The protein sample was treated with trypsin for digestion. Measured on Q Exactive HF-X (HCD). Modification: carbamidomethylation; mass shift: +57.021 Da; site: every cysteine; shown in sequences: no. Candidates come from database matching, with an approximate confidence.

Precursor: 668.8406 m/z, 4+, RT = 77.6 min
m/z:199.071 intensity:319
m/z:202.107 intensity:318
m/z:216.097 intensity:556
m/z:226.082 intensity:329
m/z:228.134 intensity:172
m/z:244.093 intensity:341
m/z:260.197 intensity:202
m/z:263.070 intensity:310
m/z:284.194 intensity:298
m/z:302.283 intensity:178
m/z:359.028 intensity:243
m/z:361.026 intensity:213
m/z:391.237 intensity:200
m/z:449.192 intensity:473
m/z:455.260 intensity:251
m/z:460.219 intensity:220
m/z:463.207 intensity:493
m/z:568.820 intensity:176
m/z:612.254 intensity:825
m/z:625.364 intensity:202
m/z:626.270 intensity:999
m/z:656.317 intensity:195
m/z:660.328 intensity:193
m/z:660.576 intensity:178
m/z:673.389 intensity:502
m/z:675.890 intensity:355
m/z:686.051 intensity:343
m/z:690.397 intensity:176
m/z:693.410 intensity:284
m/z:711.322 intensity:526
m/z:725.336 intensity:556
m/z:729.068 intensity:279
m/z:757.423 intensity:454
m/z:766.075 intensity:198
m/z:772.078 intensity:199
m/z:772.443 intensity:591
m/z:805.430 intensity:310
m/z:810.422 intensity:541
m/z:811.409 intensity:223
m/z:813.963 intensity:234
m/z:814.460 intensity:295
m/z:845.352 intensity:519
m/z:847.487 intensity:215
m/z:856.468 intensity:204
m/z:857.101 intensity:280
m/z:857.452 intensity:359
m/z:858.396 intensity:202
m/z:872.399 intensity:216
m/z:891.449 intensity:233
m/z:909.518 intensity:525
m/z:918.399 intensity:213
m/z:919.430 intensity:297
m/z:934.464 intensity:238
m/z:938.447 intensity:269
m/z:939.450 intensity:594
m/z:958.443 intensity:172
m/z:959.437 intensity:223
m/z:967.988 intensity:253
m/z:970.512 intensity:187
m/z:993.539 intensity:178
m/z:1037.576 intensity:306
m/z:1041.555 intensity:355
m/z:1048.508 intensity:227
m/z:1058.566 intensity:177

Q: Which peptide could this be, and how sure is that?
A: NEDEEATEKLYTLVQHVEVANIK
Assignment confidence: near certain, 99%

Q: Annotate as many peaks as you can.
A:
216.097 a2
226.082 b2-H2O
244.093 b2
260.197 y2
455.260 y8++
568.820 y10++
625.364 y11++
673.389 y6
675.890 y12++
686.051 y18+++
729.068 y19+++
757.423 y13++
772.078 y20+++
772.443 y7
810.422 y21+++
813.963 y14++
814.460 y14++ isotope
891.449 precursor+++
909.518 y8
1037.576 y9